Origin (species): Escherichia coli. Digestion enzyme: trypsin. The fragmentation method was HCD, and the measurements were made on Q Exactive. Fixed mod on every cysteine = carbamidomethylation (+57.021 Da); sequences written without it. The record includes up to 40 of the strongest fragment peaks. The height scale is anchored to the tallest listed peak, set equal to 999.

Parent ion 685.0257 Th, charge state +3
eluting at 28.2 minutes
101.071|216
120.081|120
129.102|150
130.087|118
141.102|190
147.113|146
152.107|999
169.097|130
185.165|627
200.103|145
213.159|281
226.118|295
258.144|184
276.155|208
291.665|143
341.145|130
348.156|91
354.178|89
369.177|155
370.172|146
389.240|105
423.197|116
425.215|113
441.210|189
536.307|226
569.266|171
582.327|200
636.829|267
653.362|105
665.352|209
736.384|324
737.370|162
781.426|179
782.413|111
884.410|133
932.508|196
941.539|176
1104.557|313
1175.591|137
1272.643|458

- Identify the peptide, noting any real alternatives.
  VLSGPQAQPAGDK(cr)AEFIEK [confident]

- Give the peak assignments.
  147.113 (y1), 276.155 (y2), 389.240 (y3), 536.307 (y4), 665.352 (y5), 736.384 (y6), 932.508 (y7), 1104.557 (y9), 1175.591 (y10), 1272.643 (y11), 636.829 (y11²⁺), 213.159 (b2), 582.327 (b6), 653.362 (b7), 781.426 (b8), 129.102 (y1-H2O), 130.087 (y1-NH3), 258.144 (y2-H2O), 185.165 (a2), 141.102 (internal PA-CO), 169.097 (internal PA), 200.103 (internal QA), 226.118 (internal PQ), 341.145 (internal PAGD), 348.156 (internal AEF), 354.178 (internal GPQA), 369.177 (internal GDK(cr)), 370.172 (internal SGPQ), 425.215 (internal PQAQ), 101.071 (imm. Q), 120.081 (imm. F)

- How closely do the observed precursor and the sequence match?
  The theoretical value, m/z 685.0249, yields a relative error of +1.2 ppm.

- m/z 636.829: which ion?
  m/z 636.829: y11²⁺, the last 11 residues (PAGDKAEFIEK), charge 2+.

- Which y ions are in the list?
  y1, y2, y3, y4, y5, y6, y7, y9, y10 and y11.

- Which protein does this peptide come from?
  6-phosphogluconate dehydrogenase, decarboxylating (gnd, P00350), residues 302 to 320.